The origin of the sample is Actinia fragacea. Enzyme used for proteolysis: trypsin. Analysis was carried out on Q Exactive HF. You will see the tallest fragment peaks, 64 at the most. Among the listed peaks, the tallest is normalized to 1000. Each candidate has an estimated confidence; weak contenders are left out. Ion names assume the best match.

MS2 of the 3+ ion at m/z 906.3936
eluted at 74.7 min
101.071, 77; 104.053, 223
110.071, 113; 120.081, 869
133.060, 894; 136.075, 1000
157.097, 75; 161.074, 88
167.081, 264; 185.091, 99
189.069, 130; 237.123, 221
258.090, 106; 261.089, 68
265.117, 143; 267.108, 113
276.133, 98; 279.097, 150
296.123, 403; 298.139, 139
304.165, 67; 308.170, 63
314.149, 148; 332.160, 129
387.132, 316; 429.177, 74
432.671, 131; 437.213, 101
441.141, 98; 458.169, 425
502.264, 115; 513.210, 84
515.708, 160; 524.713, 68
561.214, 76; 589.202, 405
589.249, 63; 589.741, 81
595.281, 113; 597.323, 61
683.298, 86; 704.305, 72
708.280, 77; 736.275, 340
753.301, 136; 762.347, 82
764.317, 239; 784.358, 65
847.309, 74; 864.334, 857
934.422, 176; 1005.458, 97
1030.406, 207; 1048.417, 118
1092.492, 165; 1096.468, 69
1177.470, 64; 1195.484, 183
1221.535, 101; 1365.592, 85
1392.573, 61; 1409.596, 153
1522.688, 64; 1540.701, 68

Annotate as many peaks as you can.
Imm-Q at 101.071; Imm-M at 104.053; Imm-H at 110.071; Imm-F at 120.081; y1 at 133.060; Imm-Y at 136.075; int PS-CO at 157.097; int GM-CO at 161.074; int PS-H2O at 167.081; int PS at 185.091; int GM at 189.069; int TY-CO at 237.123; b2 at 258.090; int ME at 261.089; int TY at 265.117; int HE at 267.108; int FQ at 276.133; y2-NH3 at 279.097; y2 at 296.123; int PEA at 298.139; int GIH at 308.170; int PSF-H2O at 314.149; int PSF at 332.160; b3 at 387.132; int PEAM at 429.177; int GIHE at 437.213; b4 at 458.169; int PSFLG at 502.264; int PEAMFQ at 704.305; a6 at 708.280; b6 at 736.275; y6 at 764.317; b7-NH3 at 847.309; b7 at 864.334; y8 at 934.422; y9 at 1005.458; b9-H2O at 1030.406; b9 at 1048.417; y10 at 1092.492; b10-H2O at 1177.470; b10 at 1195.484; y11 at 1221.535; b12 at 1365.592; y13-NH3 at 1392.573; y13 at 1409.596; y14 at 1522.688

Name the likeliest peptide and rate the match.
C(+57.02)PEAMFQPSFLGMESAGIHETTYN, near certain

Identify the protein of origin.
Actin, cytoplasmic-like (LOC116305986, A0A6P8IXP3, Actinia tenebrosa), residues 258 to 281.

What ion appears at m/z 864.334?
You are looking at b7 at m/z 864.334, which corresponds to the first 7 residues (CPEAMFQ), charge 1+.

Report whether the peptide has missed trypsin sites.
Missed cleavages: none.

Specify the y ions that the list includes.
y1, y2, y6, y8, y9, y10, y11, y13 and y14.